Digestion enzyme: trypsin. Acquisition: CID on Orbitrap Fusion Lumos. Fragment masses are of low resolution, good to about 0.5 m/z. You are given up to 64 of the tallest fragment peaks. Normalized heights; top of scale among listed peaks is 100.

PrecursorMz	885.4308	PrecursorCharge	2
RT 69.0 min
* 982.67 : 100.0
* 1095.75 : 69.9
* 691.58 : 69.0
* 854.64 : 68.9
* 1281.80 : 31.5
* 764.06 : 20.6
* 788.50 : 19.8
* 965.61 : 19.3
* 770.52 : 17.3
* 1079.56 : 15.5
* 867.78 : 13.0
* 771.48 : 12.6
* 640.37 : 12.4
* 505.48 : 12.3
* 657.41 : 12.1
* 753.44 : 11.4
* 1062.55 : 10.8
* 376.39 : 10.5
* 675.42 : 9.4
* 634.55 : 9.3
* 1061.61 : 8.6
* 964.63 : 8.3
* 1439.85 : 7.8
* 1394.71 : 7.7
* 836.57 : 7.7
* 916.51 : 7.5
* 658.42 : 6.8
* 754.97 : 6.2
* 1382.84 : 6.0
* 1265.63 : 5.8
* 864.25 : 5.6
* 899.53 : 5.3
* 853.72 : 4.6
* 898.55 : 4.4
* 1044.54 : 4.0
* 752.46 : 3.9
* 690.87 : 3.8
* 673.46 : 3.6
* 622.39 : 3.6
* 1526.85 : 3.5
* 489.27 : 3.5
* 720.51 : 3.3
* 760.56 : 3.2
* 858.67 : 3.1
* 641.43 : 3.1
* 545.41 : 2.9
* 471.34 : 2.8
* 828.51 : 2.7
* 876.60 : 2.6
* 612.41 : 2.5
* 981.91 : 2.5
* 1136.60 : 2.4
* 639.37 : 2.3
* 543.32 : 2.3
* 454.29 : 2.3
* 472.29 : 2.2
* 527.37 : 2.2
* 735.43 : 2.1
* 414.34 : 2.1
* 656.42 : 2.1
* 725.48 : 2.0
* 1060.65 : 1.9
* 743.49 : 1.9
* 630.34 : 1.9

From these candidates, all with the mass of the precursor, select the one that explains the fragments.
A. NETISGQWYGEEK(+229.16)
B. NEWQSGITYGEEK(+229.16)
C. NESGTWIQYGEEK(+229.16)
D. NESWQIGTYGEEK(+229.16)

Candidate C, NESGTWIQYGEEK(+229.16). b and y ions matched in the spectrum: 15 for A, 13 for B, 23 for C and 15 for D.

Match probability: 0.99
Peak assignments:
376.39 → y1
471.34 → b5-H2O
489.27 → b5
505.48 → y2
634.55 → y3
657.41 → b6-H2O
673.46 → y4-H2O
675.42 → b6
691.58 → y4
720.51 → y10^2+
760.56 → a7
764.06 → y11^2+
770.52 → b7-H2O
788.50 → b7
828.51 → y12^2+
836.57 → y5-H2O
854.64 → y5
876.60 → prec-H2O^2+
898.55 → b8-H2O
899.53 → b8-NH3
916.51 → b8
964.63 → y6-H2O
965.61 → y6-NH3
982.67 → y6
1061.61 → b9-H2O
1062.55 → b9-NH3
1079.56 → b9
1095.75 → y7
1136.60 → b10
1265.63 → b11
1281.80 → y8
1382.84 → y9
1394.71 → b12
1439.85 → y10
1526.85 → y11